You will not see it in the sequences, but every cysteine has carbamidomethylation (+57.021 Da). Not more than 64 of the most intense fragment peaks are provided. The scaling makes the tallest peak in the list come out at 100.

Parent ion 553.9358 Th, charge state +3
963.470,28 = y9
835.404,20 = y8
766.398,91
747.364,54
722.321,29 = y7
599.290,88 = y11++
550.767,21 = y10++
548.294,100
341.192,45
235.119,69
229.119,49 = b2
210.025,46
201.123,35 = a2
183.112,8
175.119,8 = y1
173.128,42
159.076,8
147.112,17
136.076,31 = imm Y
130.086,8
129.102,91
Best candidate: LDAYPHQLSGGMSQR (confidence 0.99)
Theoretical neutral mass: 1658.7835 Da; Bonds covered: 7 of 14; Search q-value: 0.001; Observed mass: 1658.786 Da

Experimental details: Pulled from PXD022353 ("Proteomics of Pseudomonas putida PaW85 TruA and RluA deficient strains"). Taxonomy: Pseudomonas putida KT2440. The sample: strain: PaW85 (KT2440 isogenic); material: whole cells; genotype: truA deletion; medium: M9 glucose + casamino acids; time: mid-log phase. Digestion of the proteins employed trypsin. The spectra were recorded on LTQ Orbitrap XL.